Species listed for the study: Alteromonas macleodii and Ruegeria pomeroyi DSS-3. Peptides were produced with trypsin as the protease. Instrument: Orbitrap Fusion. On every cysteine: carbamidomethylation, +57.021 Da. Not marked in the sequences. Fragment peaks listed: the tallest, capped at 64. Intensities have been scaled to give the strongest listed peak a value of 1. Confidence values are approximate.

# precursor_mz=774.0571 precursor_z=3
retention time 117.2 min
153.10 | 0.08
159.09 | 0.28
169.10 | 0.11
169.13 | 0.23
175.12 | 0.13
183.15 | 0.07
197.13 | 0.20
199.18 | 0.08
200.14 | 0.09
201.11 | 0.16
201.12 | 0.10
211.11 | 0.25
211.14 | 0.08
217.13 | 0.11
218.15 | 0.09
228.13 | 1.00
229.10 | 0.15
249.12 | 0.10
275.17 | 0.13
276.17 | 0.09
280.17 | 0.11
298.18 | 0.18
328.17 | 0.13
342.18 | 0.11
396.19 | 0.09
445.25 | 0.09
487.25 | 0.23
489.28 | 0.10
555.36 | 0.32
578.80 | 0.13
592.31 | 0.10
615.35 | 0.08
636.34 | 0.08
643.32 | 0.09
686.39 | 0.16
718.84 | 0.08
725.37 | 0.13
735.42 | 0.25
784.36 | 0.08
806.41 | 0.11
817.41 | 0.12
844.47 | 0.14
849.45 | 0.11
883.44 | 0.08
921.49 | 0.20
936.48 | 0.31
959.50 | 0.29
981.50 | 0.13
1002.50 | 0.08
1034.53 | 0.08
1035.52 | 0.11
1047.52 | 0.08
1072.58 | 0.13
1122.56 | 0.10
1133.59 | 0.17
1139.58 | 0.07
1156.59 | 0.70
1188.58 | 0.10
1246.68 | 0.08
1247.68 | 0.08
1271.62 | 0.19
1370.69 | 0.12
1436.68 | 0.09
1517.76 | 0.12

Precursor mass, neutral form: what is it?
Mass (neutral) 2319.149 Da, computed as (m/z − 1.00728) × 3.

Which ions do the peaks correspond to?
y2 218.15, y4 489.28, y7 817.41, y10 1156.59, y10++ 578.80, y11 1271.62, y12 1370.69, y13 1517.76, y15++ 883.44, y17++ 981.50, b2 228.13, y2-NH3 201.12, b2-NH3 211.11, a2 200.14, int PVT-H2O 280.17, int PVT 298.18, int MPV 328.17, int TFF 396.19, int PVTF 445.25, int PVTFF 592.31

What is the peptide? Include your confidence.
VQMPVTFFVDPEIVNDRDAK
Match probability: 99%
Another precursor seems to contribute: GITNLHVPSDVIIDASMPAVIR [z=3] - y1 175.12, y5 555.36, b6 636.34, b7 735.42, y8 844.47, y9 959.50, b10 1034.53, y10 1072.58, b11 1133.59, b12 1246.68